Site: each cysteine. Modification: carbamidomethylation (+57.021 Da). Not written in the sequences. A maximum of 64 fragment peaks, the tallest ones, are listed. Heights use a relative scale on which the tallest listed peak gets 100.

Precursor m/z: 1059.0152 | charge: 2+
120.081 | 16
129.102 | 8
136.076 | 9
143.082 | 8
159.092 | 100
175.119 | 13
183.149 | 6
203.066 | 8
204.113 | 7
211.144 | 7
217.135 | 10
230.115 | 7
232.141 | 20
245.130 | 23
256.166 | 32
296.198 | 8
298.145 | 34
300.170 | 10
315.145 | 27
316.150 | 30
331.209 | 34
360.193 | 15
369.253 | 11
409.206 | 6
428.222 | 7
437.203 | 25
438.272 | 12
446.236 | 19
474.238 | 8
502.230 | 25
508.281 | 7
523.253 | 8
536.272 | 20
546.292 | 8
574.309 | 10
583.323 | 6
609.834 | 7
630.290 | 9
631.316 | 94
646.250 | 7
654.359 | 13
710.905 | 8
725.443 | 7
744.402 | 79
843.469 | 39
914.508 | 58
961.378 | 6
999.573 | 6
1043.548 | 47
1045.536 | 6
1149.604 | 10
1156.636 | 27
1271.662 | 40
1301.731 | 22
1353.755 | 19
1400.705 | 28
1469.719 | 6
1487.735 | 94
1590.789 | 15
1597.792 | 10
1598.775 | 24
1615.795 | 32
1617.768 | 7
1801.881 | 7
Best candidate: DSLWQSEDLEAVIGQDVGR - 0.99
Modifications: none
Chemical formula: C90H141N25O34
Calculated monoisotopic mass: 2116.0073 Da
Precursor mass error: +4.0 ppm
Share of listed intensity explained: 67%
Cleavages seen: 16 of 18
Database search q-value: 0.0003
Observed mass: 2116.016 Da
Order not shown by the fragments: D1-S2, G14-Q15
Assigned peaks: y1 175.12, y2 232.14, y3 331.21, y4 446.24, y6 631.32, y7 744.40, y8 843.47, y9 914.51, y10 1043.55, y11 1156.64, y12 1271.66, y13 1400.71, y14 1487.74, y15 1615.80, y16 1801.88, b2 203.07, b3 316.15, b4 502.23, b5 630.29, y4-H2O 428.22, y14-H2O 1469.72, y15-H2O 1597.79, y15-NH3 1598.78, a4 474.24, int LW 300.17, int WQ 315.15, imm(W) 159.09

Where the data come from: The sample was obtained from Sporothrix sp. The protease here was trypsin. Precursors were fragmented using HCD; instrument: Orbitrap Exploris 480.